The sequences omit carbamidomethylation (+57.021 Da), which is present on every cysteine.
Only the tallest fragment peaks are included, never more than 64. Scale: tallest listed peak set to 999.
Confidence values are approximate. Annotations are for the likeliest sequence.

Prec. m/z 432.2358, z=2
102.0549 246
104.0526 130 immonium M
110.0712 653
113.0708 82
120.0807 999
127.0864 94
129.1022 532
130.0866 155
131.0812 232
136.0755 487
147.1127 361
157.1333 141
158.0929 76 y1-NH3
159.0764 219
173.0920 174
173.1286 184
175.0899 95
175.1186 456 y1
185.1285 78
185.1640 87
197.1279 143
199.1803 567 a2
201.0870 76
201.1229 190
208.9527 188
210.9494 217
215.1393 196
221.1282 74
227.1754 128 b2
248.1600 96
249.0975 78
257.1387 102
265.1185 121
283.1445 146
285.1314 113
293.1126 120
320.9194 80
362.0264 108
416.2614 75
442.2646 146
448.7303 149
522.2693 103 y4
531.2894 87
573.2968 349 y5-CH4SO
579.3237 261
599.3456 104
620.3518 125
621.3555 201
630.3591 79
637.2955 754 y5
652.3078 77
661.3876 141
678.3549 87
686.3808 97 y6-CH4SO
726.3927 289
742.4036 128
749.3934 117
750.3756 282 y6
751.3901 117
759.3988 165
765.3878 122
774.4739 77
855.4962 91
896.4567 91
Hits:
1. LLDVM(ox)TR - leaning
2. IIDM(ox)VTR - doubtful
Another sequence also explains some of the peaks.
Neutral mass: 862.457 Da

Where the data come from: Cleaved with trypsin. Acquisition details: instrument Orbitrap Exploris 480, fragmentation HCD.